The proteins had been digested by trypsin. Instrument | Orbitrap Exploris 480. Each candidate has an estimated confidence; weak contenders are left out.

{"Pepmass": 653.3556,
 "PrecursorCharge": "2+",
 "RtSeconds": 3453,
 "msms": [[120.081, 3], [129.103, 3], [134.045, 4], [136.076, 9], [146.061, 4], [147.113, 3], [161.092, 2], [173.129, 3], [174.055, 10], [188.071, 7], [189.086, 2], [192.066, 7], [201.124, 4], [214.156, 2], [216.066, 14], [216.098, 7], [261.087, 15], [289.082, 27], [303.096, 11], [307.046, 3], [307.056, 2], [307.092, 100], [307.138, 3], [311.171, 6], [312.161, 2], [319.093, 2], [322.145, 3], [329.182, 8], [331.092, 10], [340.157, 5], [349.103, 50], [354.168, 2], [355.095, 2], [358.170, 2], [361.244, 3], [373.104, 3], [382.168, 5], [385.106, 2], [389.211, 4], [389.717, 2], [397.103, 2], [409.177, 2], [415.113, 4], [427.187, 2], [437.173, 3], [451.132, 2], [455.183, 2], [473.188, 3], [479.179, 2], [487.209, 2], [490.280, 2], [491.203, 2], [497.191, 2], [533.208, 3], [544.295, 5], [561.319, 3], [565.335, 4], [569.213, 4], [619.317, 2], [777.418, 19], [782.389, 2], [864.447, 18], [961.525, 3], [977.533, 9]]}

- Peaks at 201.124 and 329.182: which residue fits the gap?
  The gap is 128.058, which matches glutamine (Q), residue mass 128.059.

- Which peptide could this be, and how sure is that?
  LSQLSPDGFTLK (almost certain, 99%)

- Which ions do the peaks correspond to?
  F immonium = 120.081, y1-H2O = 129.103, y1 = 147.113, a2 = 173.129, b2 = 201.124, b3-H2O = 311.171, b3 = 329.182, y3 = 361.244, y7++ = 389.211, y10-H2O++ = 544.295, y5 = 565.335, y7 = 777.418, y8 = 864.447, y9 = 977.533

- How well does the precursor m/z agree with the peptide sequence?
  Error in ppm: -0.7 (calculated m/z 653.3561).

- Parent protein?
  DNA, SC011 (AO090011000198, Q2U128, Aspergillus oryzae), residues 349 to 360.